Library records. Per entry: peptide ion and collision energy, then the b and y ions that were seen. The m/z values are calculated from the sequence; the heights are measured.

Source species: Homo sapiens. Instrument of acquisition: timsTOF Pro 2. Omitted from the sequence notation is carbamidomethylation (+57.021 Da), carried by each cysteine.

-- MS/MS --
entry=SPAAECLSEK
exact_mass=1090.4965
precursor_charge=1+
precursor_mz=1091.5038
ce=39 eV
Peak m/z,Relative intensity,Annotation
363.187,94.3,y3
456.209,100.0,b5
729.324,40.6,b7
907.419,78.9,y8
945.398,38.2,b9

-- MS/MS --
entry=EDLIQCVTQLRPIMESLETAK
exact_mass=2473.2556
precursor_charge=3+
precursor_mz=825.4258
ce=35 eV
Peak m/z,Relative intensity,Annotation
358.161,100.0,b3
448.240,89.1,y4
471.245,62.3,b4
559.792,71.7,y10(2+)
648.356,71.0,y6
678.851,87.0,b11(2+)
694.384,94.2,y12(2+)
758.414,47.1,y13(2+)
759.334,41.3,b6
858.472,78.3,y15(2+)
938.487,58.7,y16(2+)
1002.516,59.4,y17(2+)
1021.523,37.7,y9
1059.058,50.0,y18(2+)
1118.576,68.1,y10

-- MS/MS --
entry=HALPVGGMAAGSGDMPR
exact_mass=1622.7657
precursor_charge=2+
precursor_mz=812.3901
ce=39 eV
Peak m/z,Relative intensity,Annotation
209.103,77.4,b2
272.172,72.6,y2
322.187,56.3,b3
403.212,43.7,y3
518.309,54.9,b5
575.330,47.2,b6
719.314,63.4,y7
763.392,44.4,b8
790.351,40.8,y8
834.429,76.8,b9
861.388,100.0,y9
962.488,59.9,b11
992.429,43.0,y10
1106.472,38.0,y12
1205.540,73.9,y13
1302.593,57.8,y14
1415.677,14.1,y15

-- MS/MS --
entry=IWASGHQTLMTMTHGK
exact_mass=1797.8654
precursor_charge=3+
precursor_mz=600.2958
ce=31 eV
Peak m/z,Relative intensity,Annotation
642.813,100.0,y11(2+)
679.323,89.2,b12(2+)
750.358,85.0,y14(2+)
780.379,43.3,b7
805.370,45.0,y7
843.398,82.5,y15(2+)
1019.501,46.7,y9
1147.560,45.8,y10

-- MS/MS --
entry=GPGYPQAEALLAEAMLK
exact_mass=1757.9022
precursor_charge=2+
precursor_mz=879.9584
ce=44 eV
Peak m/z,Relative intensity,Annotation
375.166,88.1,b4
600.278,100.0,b6
662.354,71.6,y6
671.315,38.5,b7
888.522,70.7,y8
959.559,46.8,y9
984.479,42.2,b10
1097.563,52.3,b11
1384.750,40.4,y13